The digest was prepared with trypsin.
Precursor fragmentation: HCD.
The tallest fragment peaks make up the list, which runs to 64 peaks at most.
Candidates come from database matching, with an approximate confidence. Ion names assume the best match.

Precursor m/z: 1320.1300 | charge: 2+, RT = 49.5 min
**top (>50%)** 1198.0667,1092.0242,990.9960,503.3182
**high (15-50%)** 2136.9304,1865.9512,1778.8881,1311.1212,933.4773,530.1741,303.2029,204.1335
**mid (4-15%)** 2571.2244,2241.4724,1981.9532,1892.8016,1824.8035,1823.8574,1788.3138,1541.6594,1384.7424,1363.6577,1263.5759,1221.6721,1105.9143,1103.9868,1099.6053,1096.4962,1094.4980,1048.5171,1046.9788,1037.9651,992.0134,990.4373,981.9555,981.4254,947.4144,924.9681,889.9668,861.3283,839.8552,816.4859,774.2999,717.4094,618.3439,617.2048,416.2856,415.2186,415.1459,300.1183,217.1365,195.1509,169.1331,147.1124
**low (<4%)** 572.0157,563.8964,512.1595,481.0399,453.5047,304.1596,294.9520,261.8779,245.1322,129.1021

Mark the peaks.
1198.0667 y23 2+, 990.9960 y19 2+, 1092.0242 y21 2+, 503.3182 y5, 933.4773 y18 2+, 2136.9304 b20, 530.1741 int(PDSN[+0.9840]D), 303.2029 y3, 1311.1212 parent-H2O 2+, 204.1335 y2, 1865.9512 y18, 1099.6053 y11, 618.3439 y6, 217.1365 a2, 889.9668 y17 2+, 1048.5171 y20 2+, 1263.5759 y24 2+, 416.2856 y4, 861.3283 b8, 617.2048 int(PDSN[+0.9840]DS), 1384.7424 y13, 415.2186 int(VDSL), 300.1183 int(PDS), 774.2999 b7, 415.1459 int(PDSN[+0.9840]), 717.4094 y7, 816.4859 y8, 1103.9868 b21-NH3 2+, 147.1124 y1, 924.9681 y18-NH3 2+, 129.1021 y1-H2O, 245.1322 b2

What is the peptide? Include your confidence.
IMPDSN[+0.9840]DSPPAEREPGEVVDSLVGK
Estimated probability: 99%

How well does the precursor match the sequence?
Against the calculated m/z of 1320.1289, the error is +0.8 ppm.

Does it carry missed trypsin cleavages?
Yes; the enzyme missed 1, after R13.

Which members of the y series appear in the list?
y1, y2, y3, y4, y5, y6, y7, y8, y11, y13, y17, y18, y19, y20, y21, y23 and y24.

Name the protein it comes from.
Spindlin-1 (SPIN1, Q9Y657), residues 192 to 216.